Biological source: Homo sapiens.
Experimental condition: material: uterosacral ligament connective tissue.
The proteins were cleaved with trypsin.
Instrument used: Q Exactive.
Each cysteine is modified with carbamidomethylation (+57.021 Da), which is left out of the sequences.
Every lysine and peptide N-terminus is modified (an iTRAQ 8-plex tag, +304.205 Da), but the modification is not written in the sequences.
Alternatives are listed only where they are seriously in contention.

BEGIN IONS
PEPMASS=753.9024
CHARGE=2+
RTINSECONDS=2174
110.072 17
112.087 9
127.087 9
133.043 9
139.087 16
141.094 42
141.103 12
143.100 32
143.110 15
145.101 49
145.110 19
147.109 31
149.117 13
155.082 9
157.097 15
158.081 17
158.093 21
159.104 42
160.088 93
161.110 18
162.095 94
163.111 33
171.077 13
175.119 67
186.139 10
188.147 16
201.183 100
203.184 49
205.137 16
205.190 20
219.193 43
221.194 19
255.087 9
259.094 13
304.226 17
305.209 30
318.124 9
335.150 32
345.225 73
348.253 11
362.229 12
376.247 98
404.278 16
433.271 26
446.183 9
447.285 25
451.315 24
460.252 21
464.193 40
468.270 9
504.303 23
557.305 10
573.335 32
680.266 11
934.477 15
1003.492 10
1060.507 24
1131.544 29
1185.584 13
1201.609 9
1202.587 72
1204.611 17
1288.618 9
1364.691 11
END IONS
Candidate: AAGPLLTDECR
Conf.: 0.90
Mods: only the fixed ones
Calculated mass: 1505.7815 Da
Precursor error: +5.8 ppm
Bond coverage: 7 of 10
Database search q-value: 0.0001
Source protein: ADP-ribose glycohydrolase MACROD1 (MACROD1, Q9BQ69)
Protein positions: 190-200
Protein's organism: Homo sapiens
Residues whose order the peaks leave open: P4-L6, T7-D8
Marked peaks:
mz,ion
175.119,y1
335.150,y2
464.193,y3
680.266,y5
1003.492,y8
1060.507,y9
1131.544,y10
376.247,b1
447.285,b2
504.303,b3
158.093,y1-NH3
318.124,y2-NH3
446.183,y3-H2O
348.253,a1
112.087,immonium R-NH3
133.043,immonium C(cam)